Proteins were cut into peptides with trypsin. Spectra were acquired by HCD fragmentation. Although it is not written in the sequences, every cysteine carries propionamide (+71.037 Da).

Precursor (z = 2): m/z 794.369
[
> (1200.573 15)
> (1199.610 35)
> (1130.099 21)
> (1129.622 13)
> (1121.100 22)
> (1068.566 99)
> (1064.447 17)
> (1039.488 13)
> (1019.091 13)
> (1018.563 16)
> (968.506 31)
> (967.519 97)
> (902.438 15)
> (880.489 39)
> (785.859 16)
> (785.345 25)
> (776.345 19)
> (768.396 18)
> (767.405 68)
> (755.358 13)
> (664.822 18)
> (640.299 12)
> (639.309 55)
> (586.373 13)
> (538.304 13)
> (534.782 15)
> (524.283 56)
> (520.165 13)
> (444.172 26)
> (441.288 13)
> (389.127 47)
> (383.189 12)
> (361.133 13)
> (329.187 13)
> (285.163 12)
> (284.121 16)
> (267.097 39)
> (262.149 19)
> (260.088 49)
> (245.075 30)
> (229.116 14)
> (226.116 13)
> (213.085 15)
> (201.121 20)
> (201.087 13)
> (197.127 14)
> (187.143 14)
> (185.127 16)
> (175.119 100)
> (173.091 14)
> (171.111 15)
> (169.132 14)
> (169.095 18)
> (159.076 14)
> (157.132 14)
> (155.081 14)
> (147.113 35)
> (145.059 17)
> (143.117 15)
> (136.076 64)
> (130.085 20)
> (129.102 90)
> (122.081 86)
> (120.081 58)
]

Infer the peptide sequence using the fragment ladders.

Neutral precursor mass: 1586.723 Da, from m/z 794.369 at charge 2+.

y series, C-terminal residue first, counted from water plus a proton (19.018):
y1 175.119: +156.101 = R
y2 262.149: +87.030 = S
y4 524.283: +262.134 = a gap that may be V + Y (this step gives no order)
y5 639.309: +115.026 = D
y6 767.405: +128.096 = K
y7 880.489: +113.084 = L/I
y8 967.519: +87.030 = S
y9 1068.566: +101.047 = T
y10 1199.610: +131.044 = M
From the last y ion up to MH+: 388.12 = unidentified residues

Take a proton (1.007) as the start and read the b series from the N-terminus:
b2 145.059: +144.052 = a gap that may be G + S (this step gives no order)
b3 260.088: +115.029 = D
b4 389.127: +129.039 = E
b5 520.165: +131.038 = M
b? 1064.447: +544.282 = unidentified residues

Result: (144.052 Da)DEMTSLKD(262.134 Da)SR, incomplete where a mass is shown. Read L as L or I.

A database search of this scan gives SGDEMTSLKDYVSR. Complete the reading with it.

The gap of 144.052 is SG, calculated 144.053.
The gap of 262.134 is YV, calculated 262.132.
The peptide's calculated mass is 1586.725 Da.

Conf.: almost certain
Ion assignments:
* 175.119 = y1
* 262.149 = y2
* 524.283 = y4
* 639.309 = y5
* 767.405 = y6
* 880.489 = y7
* 967.519 = y8
* 1068.566 = y9
* 534.782 = y9^2+
* 1199.610 = y10
* 664.822 = y11^2+
* 145.059 = b2
* 260.088 = b3
* 389.127 = b4
* 520.165 = b5
* 1064.447 = b10
* 361.133 = a4
* 785.859 = prec-NH3^2+
* 201.121 = int(SL)
* 245.075 = int(DE)
* 136.076 = immonium Y